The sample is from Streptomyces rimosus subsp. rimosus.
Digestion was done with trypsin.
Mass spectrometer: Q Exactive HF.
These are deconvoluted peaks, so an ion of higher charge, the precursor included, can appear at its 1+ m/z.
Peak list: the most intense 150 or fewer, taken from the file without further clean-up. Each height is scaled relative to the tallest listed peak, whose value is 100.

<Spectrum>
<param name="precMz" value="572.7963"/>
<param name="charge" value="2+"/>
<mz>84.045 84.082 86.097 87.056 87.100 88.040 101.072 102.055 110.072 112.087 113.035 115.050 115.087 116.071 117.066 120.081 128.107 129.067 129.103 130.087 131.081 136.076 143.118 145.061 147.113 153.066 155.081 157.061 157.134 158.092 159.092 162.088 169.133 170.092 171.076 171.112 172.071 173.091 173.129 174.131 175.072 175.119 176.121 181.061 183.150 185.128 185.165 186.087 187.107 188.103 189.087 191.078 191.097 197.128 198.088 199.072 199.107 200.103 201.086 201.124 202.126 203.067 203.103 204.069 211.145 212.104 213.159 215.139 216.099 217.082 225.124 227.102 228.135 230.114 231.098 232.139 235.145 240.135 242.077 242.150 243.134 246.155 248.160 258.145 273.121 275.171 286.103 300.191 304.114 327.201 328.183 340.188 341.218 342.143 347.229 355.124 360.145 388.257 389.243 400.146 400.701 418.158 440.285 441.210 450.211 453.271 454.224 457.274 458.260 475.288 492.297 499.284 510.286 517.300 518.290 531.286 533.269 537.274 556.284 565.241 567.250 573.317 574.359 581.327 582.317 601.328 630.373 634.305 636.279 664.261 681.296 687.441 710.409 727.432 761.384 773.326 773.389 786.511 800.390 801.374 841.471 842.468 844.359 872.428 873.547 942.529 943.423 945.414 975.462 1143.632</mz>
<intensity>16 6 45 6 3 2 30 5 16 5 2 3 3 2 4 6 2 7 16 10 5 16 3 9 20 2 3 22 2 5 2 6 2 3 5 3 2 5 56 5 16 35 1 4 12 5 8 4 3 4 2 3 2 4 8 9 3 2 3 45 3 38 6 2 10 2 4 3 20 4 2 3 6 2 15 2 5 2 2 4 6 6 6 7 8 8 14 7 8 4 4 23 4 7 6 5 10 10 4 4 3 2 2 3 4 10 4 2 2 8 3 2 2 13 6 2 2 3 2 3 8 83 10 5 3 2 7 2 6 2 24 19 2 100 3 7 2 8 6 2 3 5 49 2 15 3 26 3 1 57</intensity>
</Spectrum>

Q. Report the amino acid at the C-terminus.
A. Lysine, K.

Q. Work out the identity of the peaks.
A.
147.113  y1
275.171  y2
388.257  y3
517.300  y4
727.432  y6
841.471  y7
942.529  y8
203.067  b2
304.114  b3
418.158  b4
129.103  y1-H2O
130.087  y1-NH3
258.145  y2-NH3
499.284  y4-H2O
710.409  y6-NH3
286.103  b3-H2O
400.146  b4-H2O
175.072  a2
340.188  int PIE
453.271  int PIEL
581.327  int PIELQ
84.045  imm E-H2O
84.082  imm K-NH3
86.097  imm L/I
87.056  imm N
88.040  imm D
101.072  imm Q
102.055  imm E
87.100  imm L/I isotope
204.069  b2 isotope

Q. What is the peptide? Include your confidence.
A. SDTNPIELQK [near certain]

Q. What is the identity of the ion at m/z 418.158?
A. What appears at m/z 418.158 is b4, namely the first 4 residues (SDTN), charge 1+.

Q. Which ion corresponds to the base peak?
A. Identity of m/z 727.432: y6 - the last 6 residues (PIELQK), charge 1+.

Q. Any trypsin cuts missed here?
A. Count: 0.